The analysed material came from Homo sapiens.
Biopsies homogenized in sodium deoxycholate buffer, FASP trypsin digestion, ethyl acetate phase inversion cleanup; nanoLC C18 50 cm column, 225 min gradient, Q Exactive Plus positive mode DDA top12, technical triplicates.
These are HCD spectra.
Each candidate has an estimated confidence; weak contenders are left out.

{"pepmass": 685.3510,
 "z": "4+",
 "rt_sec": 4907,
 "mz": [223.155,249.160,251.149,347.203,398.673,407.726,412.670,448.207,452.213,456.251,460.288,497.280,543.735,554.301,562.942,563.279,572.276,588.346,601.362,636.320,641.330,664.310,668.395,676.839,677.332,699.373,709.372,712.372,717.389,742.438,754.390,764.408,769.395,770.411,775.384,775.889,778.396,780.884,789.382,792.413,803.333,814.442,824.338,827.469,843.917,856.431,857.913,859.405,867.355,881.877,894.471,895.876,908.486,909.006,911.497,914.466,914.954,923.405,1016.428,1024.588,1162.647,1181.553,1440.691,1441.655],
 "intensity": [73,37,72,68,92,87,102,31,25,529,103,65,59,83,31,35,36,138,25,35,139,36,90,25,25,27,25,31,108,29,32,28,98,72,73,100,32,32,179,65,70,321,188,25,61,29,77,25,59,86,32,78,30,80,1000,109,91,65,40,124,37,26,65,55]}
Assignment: C(cam)GPEKDHVYLQLHHLPPEQLATR (very strong, 99%)
Chemical formula: C121H188N36O35S | Calculated mass: 2737.3759 Da | Share of listed intensity explained: 68% | Backbone bonds with an ion: 14 of 22
Ion assignments: 223.155 is int LH-CO; 251.149 is int LH; 347.203 is y3+; 407.726 is y7++; 412.670 is b7++; 452.213 is int PPEQ; 456.251 is y8++; 460.288 is y4+; 543.735 is b9++; 572.276 is b14+++; 588.346 is y5+; 641.330 is y11-NH3++; 664.310 is b11++; 699.373 is y6-H2O+; 717.389 is y6+; 770.411 is y13++; 789.382 is b13++; 814.442 is y7+; 824.338 is b7+; 857.913 is b14++; 894.471 is y8-NH3+; 908.486 is y15++; 911.497 is y8+; 914.466 is b15++; 923.405 is b8+; 1024.588 is y9+; 1181.553 is b10-H2O+; 1440.691 is b12+